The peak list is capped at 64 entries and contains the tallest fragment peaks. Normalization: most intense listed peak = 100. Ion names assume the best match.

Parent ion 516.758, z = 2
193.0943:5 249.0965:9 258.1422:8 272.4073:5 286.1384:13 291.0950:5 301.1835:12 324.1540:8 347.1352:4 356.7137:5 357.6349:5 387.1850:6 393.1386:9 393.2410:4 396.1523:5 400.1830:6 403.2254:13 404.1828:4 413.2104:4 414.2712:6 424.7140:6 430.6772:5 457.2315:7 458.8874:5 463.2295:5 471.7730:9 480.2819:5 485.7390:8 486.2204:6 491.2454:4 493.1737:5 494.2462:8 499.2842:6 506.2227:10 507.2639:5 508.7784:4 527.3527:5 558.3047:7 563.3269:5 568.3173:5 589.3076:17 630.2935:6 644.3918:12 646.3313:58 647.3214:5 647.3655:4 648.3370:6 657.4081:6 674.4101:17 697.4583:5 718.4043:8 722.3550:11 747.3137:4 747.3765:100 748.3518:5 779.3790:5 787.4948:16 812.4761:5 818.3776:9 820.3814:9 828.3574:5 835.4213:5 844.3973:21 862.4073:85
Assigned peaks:
403.2254,y3 +LDR
589.3076,y4 +W
646.3313,y5 +G
747.3765,y6 +T
862.4073,y7 +D
286.1384,b2 +(cam)-ID
387.1850,b3 +T
630.2935,b5 +GW
844.3973,y7-18
258.1422,a2
Leading candidate: (cam)-IDTGWLDR
Estimated probability: 0.85
Formula: C45H69N13O15
Calculated monoisotopic mass: 1031.5036 Da
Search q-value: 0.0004
From protein: Acetyl-CoA carboxylase 1 (ACACA, Q13085)
Residues the ladder does not order: L6-R8

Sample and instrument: Taxonomy: Homo sapiens. Conditions of this sample: strain: FreeStyle 293-F; material: cells; treatment: biotinylated GCGR agonist; dose: 1 µM; time: 10 min. Cleavage enzyme: trypsin.